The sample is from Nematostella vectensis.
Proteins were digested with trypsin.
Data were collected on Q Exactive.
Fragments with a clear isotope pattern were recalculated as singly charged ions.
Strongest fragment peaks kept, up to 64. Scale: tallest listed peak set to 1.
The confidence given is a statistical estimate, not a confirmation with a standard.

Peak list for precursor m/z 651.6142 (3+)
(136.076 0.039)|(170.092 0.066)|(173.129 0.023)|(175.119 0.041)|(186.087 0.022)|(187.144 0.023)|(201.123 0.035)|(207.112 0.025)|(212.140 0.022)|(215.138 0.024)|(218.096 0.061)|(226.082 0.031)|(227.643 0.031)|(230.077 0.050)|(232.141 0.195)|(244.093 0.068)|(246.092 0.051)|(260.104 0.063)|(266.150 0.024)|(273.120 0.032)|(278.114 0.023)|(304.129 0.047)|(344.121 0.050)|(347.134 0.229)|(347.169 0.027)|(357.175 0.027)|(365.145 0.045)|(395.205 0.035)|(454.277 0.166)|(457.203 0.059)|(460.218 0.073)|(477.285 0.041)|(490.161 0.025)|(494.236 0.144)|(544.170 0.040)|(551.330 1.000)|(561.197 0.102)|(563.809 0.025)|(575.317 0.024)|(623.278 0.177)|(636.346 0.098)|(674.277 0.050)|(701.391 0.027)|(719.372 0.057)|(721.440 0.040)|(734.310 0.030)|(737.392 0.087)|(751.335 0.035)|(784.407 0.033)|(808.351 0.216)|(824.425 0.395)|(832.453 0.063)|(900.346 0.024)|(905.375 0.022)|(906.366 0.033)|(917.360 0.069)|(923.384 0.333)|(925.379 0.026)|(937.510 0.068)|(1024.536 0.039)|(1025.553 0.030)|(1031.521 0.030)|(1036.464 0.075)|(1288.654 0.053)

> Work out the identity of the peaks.
* 175.119 = y1
* 232.141 = y2
* 347.169 = y3
* 494.236 = y4
* 623.278 = y5
* 751.335 = y6
* 808.351 = y7
* 923.384 = y8
* 1036.464 = y9
* 246.092 = b2
* 490.161 = b4
* 561.197 = b5
* 674.277 = b6
* 917.360 = b8
* 734.310 = y6-NH3
* 905.375 = y8-H2O
* 906.366 = y8-NH3
* 544.170 = b5-NH3
* 900.346 = b8-NH3
* 218.096 = a2
* 347.134 = a3
* 357.175 = int. INE

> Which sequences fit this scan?
NMEDAINELDGQEFDGR
Estimated confidence: 0.99
Other candidates: -

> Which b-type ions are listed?
b2, b4, b5, b6 and b8.

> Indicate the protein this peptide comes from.
Serine/arginine-rich splicing factor 2 (NEMVEDRAFT_v1g172093, A7SMB0), residues 57 to 73.

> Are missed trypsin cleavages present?
Zero missed sites.